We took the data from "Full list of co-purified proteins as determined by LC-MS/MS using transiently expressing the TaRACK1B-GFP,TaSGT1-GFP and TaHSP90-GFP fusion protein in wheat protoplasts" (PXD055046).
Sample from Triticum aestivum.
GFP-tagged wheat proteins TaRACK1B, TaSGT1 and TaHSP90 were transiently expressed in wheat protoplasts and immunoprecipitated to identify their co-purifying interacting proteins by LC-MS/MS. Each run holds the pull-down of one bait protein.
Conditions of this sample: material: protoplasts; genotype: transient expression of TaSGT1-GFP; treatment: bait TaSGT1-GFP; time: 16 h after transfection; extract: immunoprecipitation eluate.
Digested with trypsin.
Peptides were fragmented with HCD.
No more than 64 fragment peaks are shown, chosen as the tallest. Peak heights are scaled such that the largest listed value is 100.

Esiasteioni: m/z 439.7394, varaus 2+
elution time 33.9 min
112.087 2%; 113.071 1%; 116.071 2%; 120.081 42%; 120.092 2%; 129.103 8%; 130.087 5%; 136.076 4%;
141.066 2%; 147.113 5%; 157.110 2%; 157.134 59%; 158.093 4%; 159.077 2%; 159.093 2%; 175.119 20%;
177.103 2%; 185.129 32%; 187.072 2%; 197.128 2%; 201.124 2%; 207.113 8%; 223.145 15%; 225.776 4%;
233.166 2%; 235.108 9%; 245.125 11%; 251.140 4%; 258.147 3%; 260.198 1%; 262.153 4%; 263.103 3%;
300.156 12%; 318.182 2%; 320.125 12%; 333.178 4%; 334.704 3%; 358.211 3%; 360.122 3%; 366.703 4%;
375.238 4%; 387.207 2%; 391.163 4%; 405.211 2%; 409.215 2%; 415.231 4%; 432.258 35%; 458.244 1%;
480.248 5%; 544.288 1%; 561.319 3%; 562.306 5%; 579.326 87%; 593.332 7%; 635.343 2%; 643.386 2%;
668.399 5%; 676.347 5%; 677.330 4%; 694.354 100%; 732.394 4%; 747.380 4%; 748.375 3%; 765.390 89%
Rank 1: IADFGISR (25%); or LADFGLSR (25%); or IADFGLSR (25%); or LADFGISR (25%)
The I/L forms fit the peaks equally well.
Neutral mass: 877.464 Da
What each peak is, taking the likeliest candidate: 112.087 immonium R-NH3, 120.081 immonium F, 157.110 y1-H2O, 157.134 a2, 158.093 y1-NH3, 159.077 int(AD-CO), 175.119 y1, 185.129 b2, 187.072 int(AD), 201.124 int(IS), 235.108 int(DF-CO), 245.125 y2-NH3, 258.147 int(GIS), 262.153 y2, 263.103 int(DF), 300.156 b3, 318.182 int(FGI), 320.125 int(DFG), 358.211 y3-NH3, 375.238 y3, 391.163 int(ADFG), 415.231 y4-NH3, 432.258 y4, 561.319 y5-H2O, 579.326 y5, 676.347 y6-H2O, 677.330 y6-NH3, 694.354 y6, 747.380 y7-H2O, 765.390 y7